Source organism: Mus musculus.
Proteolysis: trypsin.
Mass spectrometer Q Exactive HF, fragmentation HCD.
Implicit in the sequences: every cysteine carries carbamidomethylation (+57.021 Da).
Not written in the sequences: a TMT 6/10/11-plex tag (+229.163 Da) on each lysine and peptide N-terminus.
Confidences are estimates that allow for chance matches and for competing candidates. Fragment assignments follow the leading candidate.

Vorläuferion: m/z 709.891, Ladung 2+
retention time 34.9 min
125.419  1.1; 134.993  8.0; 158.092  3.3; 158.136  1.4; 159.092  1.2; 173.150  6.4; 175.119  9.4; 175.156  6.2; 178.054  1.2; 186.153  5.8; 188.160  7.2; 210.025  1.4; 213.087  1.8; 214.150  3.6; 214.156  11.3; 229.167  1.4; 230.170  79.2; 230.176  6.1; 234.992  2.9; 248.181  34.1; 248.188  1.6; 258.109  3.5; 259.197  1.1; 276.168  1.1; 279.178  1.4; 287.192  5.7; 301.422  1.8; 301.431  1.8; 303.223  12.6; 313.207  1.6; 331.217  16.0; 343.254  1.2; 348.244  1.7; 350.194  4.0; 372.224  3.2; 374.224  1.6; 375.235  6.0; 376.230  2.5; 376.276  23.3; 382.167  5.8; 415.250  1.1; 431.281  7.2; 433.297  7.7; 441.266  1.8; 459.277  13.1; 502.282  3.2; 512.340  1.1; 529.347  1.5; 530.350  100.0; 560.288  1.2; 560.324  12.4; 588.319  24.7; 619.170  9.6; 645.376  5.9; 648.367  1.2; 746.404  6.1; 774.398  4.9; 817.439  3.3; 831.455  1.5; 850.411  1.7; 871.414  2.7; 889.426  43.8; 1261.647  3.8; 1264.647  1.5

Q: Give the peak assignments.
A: imm. W (159.092), int(DP) (213.087), cleaved tag (230.170), int(QE) (258.109), a1 (303.223), b1 (331.217), y1 (376.276), a2 (431.281), y2 (433.297), b2-H2O (441.266), b2 (459.277), y3-H2O (512.340), y3 (530.350), a3 (560.324), b3 (588.319), y4 (645.376), a4 (746.404), b4 (774.398), y5 (831.455), b5-H2O (871.414), b5 (889.426)

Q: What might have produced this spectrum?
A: TQEWDPGK
How sure: confident